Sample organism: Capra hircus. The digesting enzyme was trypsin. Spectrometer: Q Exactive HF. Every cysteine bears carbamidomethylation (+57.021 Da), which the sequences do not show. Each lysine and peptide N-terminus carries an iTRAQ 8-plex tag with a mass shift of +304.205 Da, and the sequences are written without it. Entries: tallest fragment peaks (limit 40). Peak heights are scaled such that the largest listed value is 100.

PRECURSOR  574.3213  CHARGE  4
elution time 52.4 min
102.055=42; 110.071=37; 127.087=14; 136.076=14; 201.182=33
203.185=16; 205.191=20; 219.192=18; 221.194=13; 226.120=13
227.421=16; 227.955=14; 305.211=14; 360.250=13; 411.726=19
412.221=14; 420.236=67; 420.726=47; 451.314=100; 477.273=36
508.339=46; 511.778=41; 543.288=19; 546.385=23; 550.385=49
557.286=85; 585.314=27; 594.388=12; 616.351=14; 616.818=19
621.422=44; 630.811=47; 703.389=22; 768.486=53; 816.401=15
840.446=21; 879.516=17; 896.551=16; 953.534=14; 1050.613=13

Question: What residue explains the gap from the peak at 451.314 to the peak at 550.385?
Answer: The residue matching the gap of 99.071 is valine (V), residue mass 99.068.

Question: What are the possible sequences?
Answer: DPVSHICFIEEIVK - 99%

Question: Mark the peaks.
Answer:
| m/z | ion |
|---|---|
| 102.06 | Imm-E |
| 110.07 | Imm-H |
| 305.21 | cleaved tag |
| 411.73 | b5-H2O 2+ |
| 420.24 | b1 |
| 420.73 | b5 2+ |
| 451.31 | y1 |
| 477.27 | b6 2+ |
| 550.39 | y2 |
| 557.29 | b7 2+ |
| 616.35 | b3 |
| 630.81 | b8 2+ |
| 703.39 | b4 |
| 816.40 | b11 2+ |
| 840.45 | b5 |
| 953.53 | b6 |

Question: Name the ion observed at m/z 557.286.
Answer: For m/z 557.286, the assignment is b7 2+: the first 7 residues (DPVSHIC), charge 2+.

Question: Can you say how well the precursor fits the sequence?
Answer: We calculate m/z 574.3223, so the error is -1.8 ppm.

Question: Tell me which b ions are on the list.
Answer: b1, b3, b4, b5, b6, b7, b8 and b11.

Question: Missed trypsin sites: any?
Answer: Missed sites: 0.